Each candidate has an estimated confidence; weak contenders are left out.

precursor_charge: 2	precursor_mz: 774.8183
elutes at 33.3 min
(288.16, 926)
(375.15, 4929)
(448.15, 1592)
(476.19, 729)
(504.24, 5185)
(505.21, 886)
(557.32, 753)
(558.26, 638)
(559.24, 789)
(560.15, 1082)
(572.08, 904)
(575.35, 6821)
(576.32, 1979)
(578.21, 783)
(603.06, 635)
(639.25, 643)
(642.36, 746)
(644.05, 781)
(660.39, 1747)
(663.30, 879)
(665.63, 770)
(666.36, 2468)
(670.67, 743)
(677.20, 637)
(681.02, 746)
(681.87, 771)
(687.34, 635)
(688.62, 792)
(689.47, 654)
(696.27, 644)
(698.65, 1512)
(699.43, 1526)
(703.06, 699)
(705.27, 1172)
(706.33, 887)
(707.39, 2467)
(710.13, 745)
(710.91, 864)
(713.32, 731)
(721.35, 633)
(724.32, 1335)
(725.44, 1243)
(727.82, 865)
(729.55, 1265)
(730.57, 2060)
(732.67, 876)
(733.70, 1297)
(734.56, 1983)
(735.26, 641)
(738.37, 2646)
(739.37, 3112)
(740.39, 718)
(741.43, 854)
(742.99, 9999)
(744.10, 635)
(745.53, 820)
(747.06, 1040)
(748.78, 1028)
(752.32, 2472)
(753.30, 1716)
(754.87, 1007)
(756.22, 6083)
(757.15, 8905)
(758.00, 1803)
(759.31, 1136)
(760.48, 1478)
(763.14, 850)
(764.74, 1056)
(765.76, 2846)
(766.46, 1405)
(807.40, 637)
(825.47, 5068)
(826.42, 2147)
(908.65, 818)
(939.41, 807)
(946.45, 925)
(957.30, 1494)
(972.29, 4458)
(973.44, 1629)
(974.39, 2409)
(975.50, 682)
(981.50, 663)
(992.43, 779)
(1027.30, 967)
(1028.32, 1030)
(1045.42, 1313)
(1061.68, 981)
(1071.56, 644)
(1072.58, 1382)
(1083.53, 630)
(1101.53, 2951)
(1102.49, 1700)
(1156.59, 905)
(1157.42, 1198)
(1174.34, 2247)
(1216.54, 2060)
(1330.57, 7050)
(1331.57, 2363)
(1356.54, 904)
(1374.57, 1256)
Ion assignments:
- 1330.57: y11+
- 575.35: y5+
- 504.24: y4+
- 825.47: y7+
- 375.15: y3+
- 972.29: y8+
- 739.37: y12++
- 1101.53: y9+
- 765.76: p-H2O++
- 738.37: y6+
- 974.39: b8+
- 1331.57: y11+ isotope
- 1174.34: b10+
- 826.42: y7+ isotope
- 1216.54: y10+
- 576.32: y5+ isotope
- 1102.49: y9+ isotope
- 973.44: y8+ isotope
- 448.15: b4+
- 957.30: b8-NH3+
- 724.32: b6+
- 1045.42: b9+
- 1374.57: b12+
- 1157.42: b10-NH3+
- 560.15: b5-NH3+
- 1028.32: b9-NH3+
- 1027.30: b9-H2O+
- 288.16: y2+
- 1356.54: b12-H2O+
- 505.21: y4+ isotope
- 559.24: b5-H2O+
- 557.32: y5-H2O+
- 975.50: b8+ isotope
- 696.27: a6+
- 807.40: y7-H2O+
- 721.35: y6-NH3+
- 1083.53: y9-H2O+
Leading candidate: AM(+15.99)NDEM(+15.99)SYAESLR
Probability correct: 0.99
Competing matches: -
Chemical formula: C61H97N17O26S2 | Error: -0.7 ppm | Explained intensity: 48% | Bond coverage: 12 of 12 | Protein match: phosphoserine phosphatase (serB, D4GY31) | Location: 38-50 | Species: Haloferax volcanii | Measured neutral mass: 1547.622 Da | Order not fixed by the main ion series: none

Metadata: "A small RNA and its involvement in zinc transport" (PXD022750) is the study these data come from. Sample from Haloferax volcanii. Sample details: strain: H66; genotype: wild type; material: cells; extract: cytosolic fraction; medium: Hv-Ca medium with uracil; time: exponential phase (OD650 0.6-0.74). Enzymatic digestion was performed using trypsin. Which instrument and fragmentation? LTQ Orbitrap Velos and CID. Fragment masses are of low resolution, good to about 0.5 m/z.